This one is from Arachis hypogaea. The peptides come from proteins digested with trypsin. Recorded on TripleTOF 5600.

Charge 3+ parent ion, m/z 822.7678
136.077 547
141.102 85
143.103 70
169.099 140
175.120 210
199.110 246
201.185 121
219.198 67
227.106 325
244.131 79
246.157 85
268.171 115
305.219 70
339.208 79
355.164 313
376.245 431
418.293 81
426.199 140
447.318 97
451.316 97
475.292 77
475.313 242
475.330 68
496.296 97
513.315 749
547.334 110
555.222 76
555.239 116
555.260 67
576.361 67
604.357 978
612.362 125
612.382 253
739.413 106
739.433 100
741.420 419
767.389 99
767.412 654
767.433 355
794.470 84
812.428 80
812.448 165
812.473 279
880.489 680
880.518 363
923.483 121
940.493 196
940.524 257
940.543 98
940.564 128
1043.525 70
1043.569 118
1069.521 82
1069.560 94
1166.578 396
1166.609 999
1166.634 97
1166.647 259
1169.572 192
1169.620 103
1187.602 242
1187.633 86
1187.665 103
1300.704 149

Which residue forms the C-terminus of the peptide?
Arginine (R)

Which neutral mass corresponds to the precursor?
The neutral mass is 2465.282 Da, from (m/z − 1.00728) × 3.

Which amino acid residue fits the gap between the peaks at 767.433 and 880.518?
The difference is 113.085, which corresponds to leucine or isoleucine (L/I), residue mass 113.084.

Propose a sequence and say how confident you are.
(itraq8)-AVEYLYSGIPEQAEVPAVAR
Estimated probability: 99%

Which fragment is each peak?
136.077 -> imm Y, 141.102 -> internal PA-CO, 169.099 -> internal PA, 175.120 -> y1, 246.157 -> y2, 355.164 -> internal PEQ, 376.245 -> b1, 426.199 -> internal PEQA, 447.318 -> a2, 475.313 -> b2, 496.296 -> y5-NH3, 513.315 -> y5, 555.239 -> internal PEQAE, 576.361 -> a3, 604.357 -> b3, 612.382 -> y6, 739.433 -> a4, 741.420 -> y7, 767.433 -> b4, 812.473 -> y8, 880.518 -> b5, 923.483 -> y9-NH3, 940.524 -> y9, 1043.569 -> b6, 1069.560 -> y10, 1166.609 -> y11, 1169.620 -> b8-H2O, 1187.633 -> b8, 1300.704 -> b9

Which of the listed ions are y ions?
y1, y2, y5, y6, y7, y8, y9, y10 and y11.